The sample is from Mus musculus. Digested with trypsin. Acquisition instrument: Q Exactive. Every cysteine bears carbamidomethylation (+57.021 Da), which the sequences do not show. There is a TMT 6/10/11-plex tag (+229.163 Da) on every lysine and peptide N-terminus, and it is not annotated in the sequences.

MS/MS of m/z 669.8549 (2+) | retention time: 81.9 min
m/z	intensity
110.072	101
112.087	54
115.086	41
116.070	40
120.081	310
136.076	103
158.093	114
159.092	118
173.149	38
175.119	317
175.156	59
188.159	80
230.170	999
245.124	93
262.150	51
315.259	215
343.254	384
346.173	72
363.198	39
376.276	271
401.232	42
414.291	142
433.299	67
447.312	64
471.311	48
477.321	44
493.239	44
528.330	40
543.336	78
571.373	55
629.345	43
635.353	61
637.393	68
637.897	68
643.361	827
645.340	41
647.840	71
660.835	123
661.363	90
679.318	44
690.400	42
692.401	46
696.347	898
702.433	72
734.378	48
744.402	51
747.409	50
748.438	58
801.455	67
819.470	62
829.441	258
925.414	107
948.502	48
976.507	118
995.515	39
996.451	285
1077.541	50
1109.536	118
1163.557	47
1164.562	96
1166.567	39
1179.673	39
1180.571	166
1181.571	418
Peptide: LAGGDWFTSR
Confidence: 99%
Calculated monoisotopic mass: 1337.6931 Da; Precursor mass error: +1.6 ppm; Bond coverage: 9 of 9; Protein match: Serine/threonine-protein phosphatase 2A 65 kDa regulatory subunit A alpha isoform (Ppp2r1a, Q76MZ3); Protein's organism: Mus musculus; Measured neutral mass: 1337.695 Da; Residues the ladder does not order: none
Fragment ions: {"imm R-NH3": 112.087, "imm F": 120.081, "y1-NH3": 158.093, "imm W": 159.092, "y1": 175.119, "intact tag": 230.170, "y2-NH3": 245.124, "y2": 262.150, "a1": 315.259, "b1": 343.254, "y3-NH3": 346.173, "y3": 363.198, "b2": 414.291, "b3": 471.311, "y4-NH3": 493.239, "b4": 528.330, "b5": 643.361, "y5-NH3": 679.318, "y5": 696.347, "b6": 829.441, "y8": 925.414, "b7": 976.507, "y9": 996.451}